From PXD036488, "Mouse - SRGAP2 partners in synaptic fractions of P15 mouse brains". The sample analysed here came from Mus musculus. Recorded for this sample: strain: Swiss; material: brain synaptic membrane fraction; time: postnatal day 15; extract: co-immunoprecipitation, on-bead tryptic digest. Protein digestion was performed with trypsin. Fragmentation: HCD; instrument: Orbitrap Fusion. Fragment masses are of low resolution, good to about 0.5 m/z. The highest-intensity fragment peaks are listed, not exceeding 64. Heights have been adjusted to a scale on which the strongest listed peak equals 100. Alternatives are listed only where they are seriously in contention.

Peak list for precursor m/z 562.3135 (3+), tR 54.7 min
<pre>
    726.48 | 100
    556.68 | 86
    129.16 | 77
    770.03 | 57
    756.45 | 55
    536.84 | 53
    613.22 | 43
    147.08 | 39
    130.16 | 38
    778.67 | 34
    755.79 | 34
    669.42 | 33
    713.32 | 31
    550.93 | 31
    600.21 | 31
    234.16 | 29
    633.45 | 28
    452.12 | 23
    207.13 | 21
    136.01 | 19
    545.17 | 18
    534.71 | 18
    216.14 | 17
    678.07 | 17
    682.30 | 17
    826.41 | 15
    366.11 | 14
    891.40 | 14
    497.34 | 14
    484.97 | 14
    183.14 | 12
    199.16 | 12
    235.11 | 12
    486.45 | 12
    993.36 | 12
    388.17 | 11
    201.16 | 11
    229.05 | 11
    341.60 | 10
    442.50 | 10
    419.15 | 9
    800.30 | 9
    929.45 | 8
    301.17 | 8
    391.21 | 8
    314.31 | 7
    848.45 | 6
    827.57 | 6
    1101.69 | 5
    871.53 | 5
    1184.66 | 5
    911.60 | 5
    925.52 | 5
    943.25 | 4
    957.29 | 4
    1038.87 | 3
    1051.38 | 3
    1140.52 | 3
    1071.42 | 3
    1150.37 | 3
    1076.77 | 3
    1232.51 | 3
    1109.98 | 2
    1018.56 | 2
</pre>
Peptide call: (ac)-SSRLGAVTATPGPTSLK
How sure: medium, 80%
Runners-up: something unlisted (very low, 20%)
Peak labels: 129.16: y1-H2O, 147.08: y1, 199.16: b2-H2O, 486.45: b4 or y10^2, 545.17: y5, 556.68: precursor-H2O^3, 600.21: y13^2, 682.30: y7-NH3, 713.32: b7 or b15^2, 770.03: b16^2, 778.67: y16^2, 800.30: y8, 871.53: y9, 1071.42: y11, 1140.52: b12